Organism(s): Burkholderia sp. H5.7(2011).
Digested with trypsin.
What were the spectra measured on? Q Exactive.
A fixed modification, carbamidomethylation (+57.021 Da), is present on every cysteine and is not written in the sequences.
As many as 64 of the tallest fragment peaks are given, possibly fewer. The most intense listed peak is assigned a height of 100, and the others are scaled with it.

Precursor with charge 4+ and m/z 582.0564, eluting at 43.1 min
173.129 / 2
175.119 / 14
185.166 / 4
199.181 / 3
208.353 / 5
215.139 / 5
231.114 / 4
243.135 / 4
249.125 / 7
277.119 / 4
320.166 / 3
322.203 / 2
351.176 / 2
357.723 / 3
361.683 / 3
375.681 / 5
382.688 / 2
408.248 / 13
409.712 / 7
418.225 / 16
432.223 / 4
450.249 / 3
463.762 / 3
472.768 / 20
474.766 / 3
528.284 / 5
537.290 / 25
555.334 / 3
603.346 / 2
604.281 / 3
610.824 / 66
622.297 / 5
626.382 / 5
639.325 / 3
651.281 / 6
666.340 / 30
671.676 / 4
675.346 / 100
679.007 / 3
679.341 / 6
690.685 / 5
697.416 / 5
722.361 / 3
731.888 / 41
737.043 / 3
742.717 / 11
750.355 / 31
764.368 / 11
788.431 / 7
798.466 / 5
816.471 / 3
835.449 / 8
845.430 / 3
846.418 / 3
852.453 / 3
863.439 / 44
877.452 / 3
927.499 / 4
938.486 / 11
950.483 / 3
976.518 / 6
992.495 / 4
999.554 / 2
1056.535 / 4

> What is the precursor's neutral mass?
2324.196 Da, found by subtracting 1.00728 from the m/z and multiplying the difference by 4.

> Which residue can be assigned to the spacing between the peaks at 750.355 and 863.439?
A gap of 113.084 fits leucine or isoleucine (L/I), residue mass 113.084.

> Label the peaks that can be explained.
175.119 y1 +R; 322.203 y5^2; 215.139 y5^3; 357.723 y6^2 +A; 408.248 y7^2 +T; 472.768 y8^2 +E; 537.290 y9^2 +E; 610.824 y10^2 +F; 675.346 y11^2 +E; 731.888 y12^2 +I; 788.431 y13^2 +L; 852.453 y14^2 +Q; 938.486 y16^2 +GD; 671.676 y17^3 +H; 690.685 y18^3 +G; 742.717 y20^3 +GV; 450.249 b5; 622.297 b7 +GD; 750.355 b8 +Q; 375.681 b8^2; 863.439 b9 +L; 432.223 b9^2; 976.518 b10 +I; 555.334 y4-NH3; 697.416 y6-NH3; 798.466 y7-NH3; 927.499 y8-NH3; 463.762 y8-H2O^2; 528.284 y9-H2O^2; 666.340 y11-H2O^2; 604.281 b7-H2O; 845.430 b9-H2O; 846.418 b9-NH3; 722.361 a8; 835.449 a9; 243.135 int IE; 249.125 int EF-CO; 277.119 int EF; 351.176 int GVGH

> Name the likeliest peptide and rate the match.
VGVGHGDQLIEFEETAAQLRR - almost certain, 99%

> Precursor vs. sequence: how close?
Compared with the calculated m/z (582.0541), the error amounts to +3.9 ppm.

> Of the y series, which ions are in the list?
y1, y5, y6, y7, y8, y9, y10, y11, y12, y13, y14, y16, y17, y18 and y20.